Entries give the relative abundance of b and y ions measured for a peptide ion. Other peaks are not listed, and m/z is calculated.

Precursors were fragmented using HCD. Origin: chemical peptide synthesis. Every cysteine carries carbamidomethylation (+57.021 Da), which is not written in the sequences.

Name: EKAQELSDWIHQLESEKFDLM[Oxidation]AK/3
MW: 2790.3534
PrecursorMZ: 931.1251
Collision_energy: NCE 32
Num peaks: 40
147.11 31 y1+
218.15 49 y2+
258.14 56 b2+
329.18 100 b3+
365.19 64 y3+
457.24 21 b4+
478.27 75 y4+
542.77 5 y9++
586.28 18 b5+
593.30 34 y5+
607.29 5 y10++
669.33 38 b11++
699.37 16 b6+
727.86 12 y12++
733.36 28 b12++
740.36 36 y6+
786.40 6 b7+
789.90 5 b13++
796.39 51 y13++
852.93 8 y14++
854.42 12 b14++
868.46 30 y7+
901.43 21 b8+
945.97 18 y15++
962.46 8 b16++
997.50 10 y8+
1003.49 15 y16++
1026.51 6 b17++
1047.00 28 y17++
1084.53 40 y9+
1087.51 18 b9+
1103.55 25 y18++
1157.55 10 b19++
1168.07 15 y19++
1200.59 44 b10+
1213.58 33 y10+
1267.62 13 y21++
1326.66 36 y11+
1337.65 14 b11+
1591.78 18 y13+

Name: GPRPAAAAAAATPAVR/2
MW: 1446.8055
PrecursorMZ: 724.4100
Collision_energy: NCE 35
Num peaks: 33
155.08 10 b2+
175.12 55 y1+
274.19 2 y2+
311.18 63 b3+
346.70 7 b8++
382.21 26 b9++
417.73 20 b10++
442.28 14 y4+
453.25 13 b11++
479.27 3 b5+
503.78 6 b12++
550.31 3 b6+
552.30 1 b13++
569.32 2 y13++
587.82 2 b14++
614.36 6 y6+
621.35 4 b7+
647.37 13 y14++
685.40 10 y7+
692.38 9 b8+
695.90 5 y15++
756.44 17 y8+
763.42 10 b9+
827.47 18 y9+
834.46 9 b10+
898.51 20 y10+
905.50 14 b11+
969.55 16 y11+
1006.54 27 b12+
1040.58 10 y12+
1137.64 100 y13+
1174.63 6 b14+
1273.70 9 b15+

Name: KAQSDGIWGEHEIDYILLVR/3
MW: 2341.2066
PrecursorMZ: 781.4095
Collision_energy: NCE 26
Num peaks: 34
110.07 16 H immonium
175.12 27 y1+
200.14 15 b2+
274.19 6 y2+
328.20 8 b3+
387.27 10 y3+
415.23 5 b4+
500.36 15 y4+
530.26 20 b5+
605.29 52 b11++
613.44 12 y5+
635.86 59 y10++
669.81 100 b12++
700.36 20 b7+
726.35 38 b13++
728.89 18 y12++
776.50 29 y6+
783.86 52 b14++
821.93 36 y13++
865.39 12 b15++
886.44 11 b8+
891.53 46 y7+
906.99 38 y15++
921.94 12 b16++
964.50 11 y16++
978.48 14 b17++
1004.61 50 y8+
1008.02 43 y17++
1035.02 10 b18++
1072.04 28 y18++
1072.51 58 b10+
1107.56 78 y19++
1133.66 34 y9+
1270.72 8 y10+

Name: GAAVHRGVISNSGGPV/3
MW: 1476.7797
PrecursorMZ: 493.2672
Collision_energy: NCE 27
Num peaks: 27
118.09 1 y1+
129.07 1 b2+
200.10 2 b3+
215.14 37 y2+
272.16 4 y3+
299.17 1 b4+
325.18 1 b7++
329.18 1 y4+
374.71 2 b8++
416.21 2 y5+
431.26 3 b9++
436.23 1 b5+
474.77 2 b10++
531.79 6 b11++
575.31 5 b12++
590.32 1 y12++
592.33 1 b6+
603.82 12 b13++
632.33 100 b14++
649.35 1 b7+
675.37 1 y14++
680.86 1 b15++
748.42 2 b8+
829.44 1 y9+
861.51 3 b9+
948.54 1 b10+
1062.58 1 b11+

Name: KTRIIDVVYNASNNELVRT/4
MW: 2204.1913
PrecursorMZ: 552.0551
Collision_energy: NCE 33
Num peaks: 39
120.07 16 y1+
167.12 1 b4+++
188.12 1 y3++
230.15 1 b2+
244.66 3 y4++
276.17 52 y2+
306.71 3 b5++
309.18 1 y5++
364.23 18 b6++
366.21 2 y6++
375.24 93 y3+
386.25 1 b3+
401.57 2 b10+++
413.76 39 b7++
423.23 2 y7++
425.25 3 b11+++
463.30 89 b8++
466.74 1 y8++
488.32 100 y4+
492.27 2 b13+++
530.29 6 b14+++
544.83 45 b9++
573.30 4 b15+++
601.85 50 b10++
612.42 4 b5+
617.36 34 y5+
637.37 24 b11++
680.88 5 b12++
727.45 10 b6+
731.40 28 y6+
737.90 4 b13++
794.93 4 b14++
826.51 16 b7+
845.45 19 y7+
859.45 3 b15++
925.58 17 b8+
932.48 7 y8+
1003.52 1 y9+
1088.65 4 b9+

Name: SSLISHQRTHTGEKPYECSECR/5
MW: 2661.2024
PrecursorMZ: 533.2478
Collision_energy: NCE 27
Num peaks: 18
175.07 88 b2+
288.16 11 b3+
335.15 32 y2+
356.13 7 y5++
464.19 19 y3+
550.71 15 y8++
551.22 36 y4+
574.30 6 b10++
637.28 7 y15+++
651.33 7 b17+++
679.97 28 y16+++
707.79 22 y11++
711.25 29 y5+
725.65 19 y17+++
754.66 100 y18+++
758.31 18 y12++
792.36 22 y19+++
1100.41 11 y8+

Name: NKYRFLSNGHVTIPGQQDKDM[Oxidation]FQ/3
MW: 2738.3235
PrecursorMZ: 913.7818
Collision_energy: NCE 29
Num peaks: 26
147.08 13 y1+
294.14 8 y2+
605.26 17 y10++
609.31 81 b10++
658.85 75 b11++
684.30 7 y5+
709.37 77 b12++
709.38 77 b5+
765.91 54 b13++
799.33 7 y6+
814.44 5 b14++
822.46 5 b6+
906.98 5 b16++
927.39 4 y7+
1023.54 5 b8+
1028.52 6 b18++
1080.56 14 b9+
1112.47 6 y9+
1150.08 4 b20++
1209.52 100 y10+
1217.62 8 b10+
1297.13 3 b22++
1316.69 4 b11+
1322.60 6 y11+
1423.65 12 y12+
1530.82 14 b13+

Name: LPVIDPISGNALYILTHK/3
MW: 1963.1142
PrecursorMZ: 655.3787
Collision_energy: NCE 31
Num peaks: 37
147.11 5 y1+
211.14 34 b2+
284.17 24 y2+
306.20 3 y5++
310.21 27 b3+
385.22 27 y3+
387.73 14 y6++
423.30 8 b4+
444.27 5 y7++
479.79 5 y8++
498.30 35 y4+
536.81 2 y9++
538.32 30 b5+
608.84 7 y11++
611.39 49 y5+
635.38 23 b6+
665.38 2 y12++
713.91 41 y13++
748.46 30 b7+
771.42 17 y14++
774.45 100 y6+
827.96 8 y15++
835.49 9 b8+
877.50 4 y16++
887.53 37 y7+
892.51 13 b9+
926.02 3 y17++
958.57 13 y8+
1006.56 20 b10+
1072.61 5 y9+
1077.59 29 b11+
1129.64 14 y10+
1190.68 6 b12+
1216.67 31 y11+
1329.75 4 y12+
1426.81 3 y13+
1541.83 2 y14+

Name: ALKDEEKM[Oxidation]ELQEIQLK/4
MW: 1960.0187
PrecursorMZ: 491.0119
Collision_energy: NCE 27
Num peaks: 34
147.11 8 y1+
185.13 12 b2+
194.63 1 y3++
251.17 5 y4++
260.20 15 y2+
313.22 2 b3+
343.67 1 b6++
364.17 7 b9+++
379.72 3 y6++
388.26 20 y3+
401.87 2 b10+++
428.25 3 b4+
444.56 4 b11+++
481.24 5 b8++
487.57 2 b12+++
501.34 39 y4+
545.76 100 b9++
557.29 6 b5+
592.97 7 y14+++
602.30 42 b10++
630.38 72 y5+
630.67 4 y15+++
638.35 1 y10++
666.33 10 b11++
686.34 8 b6+
730.85 11 b12++
758.44 23 y6+
767.40 1 y12++
787.39 1 b13++
814.43 5 b7+
824.91 2 y13++
961.47 1 b8+
1090.51 1 b9+
1203.59 1 b10+

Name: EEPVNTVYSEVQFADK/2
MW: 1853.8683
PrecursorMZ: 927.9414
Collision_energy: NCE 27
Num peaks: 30
147.11 4 y1+
259.09 17 b2+
262.14 9 y2+
333.18 12 y3+
356.15 8 b3+
455.21 5 b4+
480.25 19 y4+
543.76 1 y9++
569.26 4 b5+
608.30 14 y5+
670.30 7 b6+
700.84 1 y12++
707.37 12 y6+
750.37 1 y13++
769.37 8 b7+
798.90 100 y14++
836.41 9 y7+
863.42 1 y15++
923.45 37 y8+
932.44 2 b8+
1019.47 1 b9+
1086.51 100 y9+
1148.51 1 b10+
1185.58 32 y10+
1247.58 1 b11+
1286.63 24 y11+
1375.64 1 b12+
1400.67 39 y12+
1499.74 5 y13+
1596.79 8 y14+

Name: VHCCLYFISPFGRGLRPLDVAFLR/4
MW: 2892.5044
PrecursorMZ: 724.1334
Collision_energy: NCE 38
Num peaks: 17
175.12 73 y1+
237.13 100 b2+
288.20 4 y2+
397.17 17 b3+
506.31 7 y4+
543.82 5 y9++
605.38 56 y5+
687.73 6 y18+++
720.40 8 y6+
742.08 17 y19+++
779.78 7 y20+++
833.12 29 y21+++
886.47 55 y22+++
901.02 6 y16++
930.54 25 y8+
957.56 6 y17++
1031.09 8 y18++

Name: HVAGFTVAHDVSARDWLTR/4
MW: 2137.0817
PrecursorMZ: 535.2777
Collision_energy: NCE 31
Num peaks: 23
175.12 55 y1+
237.13 50 b2+
365.19 17 b4+
452.57 59 y11+++
476.24 14 y12+++
509.27 16 y13+++
512.26 36 b5+
518.25 48 b10++
542.95 13 y14+++
552.30 37 y9++
575.33 24 y4+
609.81 66 y10++
610.98 14 y16+++
611.30 29 b12++
613.31 38 b6+
634.66 25 y17+++
690.36 10 y5+
712.38 13 b7+
713.86 100 y12++
763.40 35 y13++
782.39 14 b15++
783.41 16 b8+
813.92 22 y14++

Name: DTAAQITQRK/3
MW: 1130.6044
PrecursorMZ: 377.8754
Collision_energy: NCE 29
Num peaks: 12
147.11 24 y1+
217.08 22 b2+
266.66 6 y4++
323.21 7 y5++
387.24 21 y6++
422.75 75 y7++
431.27 20 y3+
458.27 82 y8++
508.80 8 y9++
532.32 100 y4+
645.40 73 y5+
773.46 25 y6+

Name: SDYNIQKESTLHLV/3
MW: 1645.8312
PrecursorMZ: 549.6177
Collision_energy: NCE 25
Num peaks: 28
118.09 3 y1+
203.07 43 b2+
231.17 6 y2+
291.68 1 y5++
335.20 2 y6++
366.13 7 b3+
368.23 8 y3+
425.21 1 b7++
463.77 15 y8++
480.17 7 b4+
481.31 5 y4+
489.73 5 b8++
527.80 13 y9++
533.25 2 b9++
582.36 8 y5+
584.34 22 y10++
593.26 6 b5+
641.36 40 y11++
669.39 16 y6+
708.84 5 b12++
721.32 3 b6+
722.89 100 y12++
765.38 2 b13++
780.41 23 y13++
798.44 8 y7+
926.53 3 y8+
978.45 1 b8+
1054.59 2 y9+